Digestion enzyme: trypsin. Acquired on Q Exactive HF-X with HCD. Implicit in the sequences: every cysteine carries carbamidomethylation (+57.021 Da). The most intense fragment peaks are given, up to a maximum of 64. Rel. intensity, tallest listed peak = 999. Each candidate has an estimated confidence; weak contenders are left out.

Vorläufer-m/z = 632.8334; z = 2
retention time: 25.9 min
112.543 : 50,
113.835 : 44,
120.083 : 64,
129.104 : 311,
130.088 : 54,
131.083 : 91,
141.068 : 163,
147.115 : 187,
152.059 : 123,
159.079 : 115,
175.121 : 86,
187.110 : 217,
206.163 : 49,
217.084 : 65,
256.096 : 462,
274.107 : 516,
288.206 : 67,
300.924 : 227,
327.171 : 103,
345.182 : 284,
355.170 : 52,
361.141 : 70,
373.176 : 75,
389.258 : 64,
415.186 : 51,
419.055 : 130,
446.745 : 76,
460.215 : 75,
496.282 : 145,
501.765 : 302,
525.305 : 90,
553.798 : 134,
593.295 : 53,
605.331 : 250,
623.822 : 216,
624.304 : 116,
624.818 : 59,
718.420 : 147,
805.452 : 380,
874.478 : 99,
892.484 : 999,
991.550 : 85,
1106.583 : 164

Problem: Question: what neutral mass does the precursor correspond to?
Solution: 1263.652 Da = 2 × (m/z − 1.00728).

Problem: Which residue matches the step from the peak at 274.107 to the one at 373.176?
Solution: Delta = 99.069; match: valine (V) (residue mass 99.068).

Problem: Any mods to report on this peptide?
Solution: None to report.

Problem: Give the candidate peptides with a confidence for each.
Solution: GTDVSSLSENKK [secure, 99%]

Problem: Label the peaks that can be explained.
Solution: [(147.115, "y1"), (389.258, "y3"), (605.331, "y5"), (718.420, "y6"), (805.452, "y7"), (892.484, "y8"), (446.745, "y8^2"), (991.550, "y9"), (496.282, "y9^2"), (1106.583, "y10"), (553.798, "y10^2"), (159.079, "b2"), (274.107, "b3"), (373.176, "b4"), (460.215, "b5"), (129.104, "y1-H2O"), (130.088, "y1-NH3"), (874.478, "y8-H2O"), (141.068, "b2-H2O"), (256.096, "b3-H2O"), (355.170, "b4-H2O"), (131.083, "a2"), (345.182, "a4"), (623.822, "precursor-H2O^2"), (187.110, "internal-VS"), (217.084, "internal-TD")]

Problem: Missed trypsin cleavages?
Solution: Yes, 1: after K11.

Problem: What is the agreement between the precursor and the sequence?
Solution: We calculate m/z 632.8226, so the error is +17.1 ppm.